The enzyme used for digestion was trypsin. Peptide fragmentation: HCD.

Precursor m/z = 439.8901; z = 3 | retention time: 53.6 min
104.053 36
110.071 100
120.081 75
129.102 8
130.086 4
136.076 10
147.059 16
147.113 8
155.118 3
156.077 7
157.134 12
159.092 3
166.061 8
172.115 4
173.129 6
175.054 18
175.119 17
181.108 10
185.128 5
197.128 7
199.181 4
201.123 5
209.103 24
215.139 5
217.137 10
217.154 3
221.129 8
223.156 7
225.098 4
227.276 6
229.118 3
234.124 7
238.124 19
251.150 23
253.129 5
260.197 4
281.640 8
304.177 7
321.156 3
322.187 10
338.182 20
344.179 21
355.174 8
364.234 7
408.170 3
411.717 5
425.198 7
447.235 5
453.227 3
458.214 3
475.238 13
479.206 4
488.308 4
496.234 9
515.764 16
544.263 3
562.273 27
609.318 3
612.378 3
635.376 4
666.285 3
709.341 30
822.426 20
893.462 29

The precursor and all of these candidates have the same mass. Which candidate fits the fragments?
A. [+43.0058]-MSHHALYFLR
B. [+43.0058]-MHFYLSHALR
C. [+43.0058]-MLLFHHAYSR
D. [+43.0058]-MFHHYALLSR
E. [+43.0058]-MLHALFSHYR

Answer: E, [+43.0058]-MLHALFSHYR. Series b and y, matched ions: 2 for A, 2 for B, 5 for C, 2 for D and 17 for E.

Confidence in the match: 90%
Labelled peaks:
ion	m/z
imm M	104.05
imm H	110.07
imm F	120.08
imm Y	136.08
a_1+	147.06
int. AL-CO	157.13
b_1+	175.05
y_1+	175.12
int. HA-CO	181.11
int. AL	185.13
int. HA	209.10
int. LH-CO	223.16
int. SH	225.10
y_3++	238.12
int. LH	251.15
y_4++	281.64
y_2-NH3+	321.16
int. LHA	322.19
y_2+	338.18
y_8+++	344.18
y_5++	355.17
y_6++	411.72
b_3+	425.20
y_7++	447.24
y_3-NH3+	458.21
y_3+	475.24
b_4+	496.23
y_8++	515.76
y_4-H2O+	544.26
y_4+	562.27
b_5+	609.32
y_5+	709.34
y_6+	822.43
y_7+	893.46